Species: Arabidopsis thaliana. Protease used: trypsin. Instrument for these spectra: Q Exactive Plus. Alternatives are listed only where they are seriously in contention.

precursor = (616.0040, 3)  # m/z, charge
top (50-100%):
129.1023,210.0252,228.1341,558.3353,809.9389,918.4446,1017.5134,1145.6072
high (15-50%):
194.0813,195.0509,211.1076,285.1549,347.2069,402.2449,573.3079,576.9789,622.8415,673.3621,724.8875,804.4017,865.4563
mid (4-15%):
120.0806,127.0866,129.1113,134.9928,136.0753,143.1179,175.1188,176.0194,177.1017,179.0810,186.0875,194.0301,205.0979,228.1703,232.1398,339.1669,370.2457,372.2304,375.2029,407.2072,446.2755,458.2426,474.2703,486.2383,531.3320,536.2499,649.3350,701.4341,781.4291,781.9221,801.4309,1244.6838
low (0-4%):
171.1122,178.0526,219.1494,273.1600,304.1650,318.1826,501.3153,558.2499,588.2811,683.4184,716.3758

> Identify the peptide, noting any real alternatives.
VQGLGFVKVNMDGVGIGR
Conf.: 99%

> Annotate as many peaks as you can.
175.1188: y1
232.1398: y2
402.2449: y4
501.3153: y5
558.3353: y6
673.3621: y7
804.4017: y8
918.4446: y9
1017.5134: y10
1145.6072: y11
573.3079: y11²⁺
1244.6838: y12
622.8415: y12²⁺
724.8875: y14²⁺
781.4291: y15²⁺
809.9389: y16²⁺
228.1341: b2
285.1549: b3
716.3758: y14-NH3²⁺
801.4309: y16-NH3²⁺
865.4563: y17-NH3²⁺
211.1076: b2-NH3
143.1179: internal-GL-CO
171.1122: internal-GL
177.1017: internal-GF-CO
186.0875: internal-QG
205.0979: internal-GF
228.1703: internal-VK
304.1650: internal-GFV
318.1826: internal-LGF
375.2029: internal-GLGF
120.0806: imm F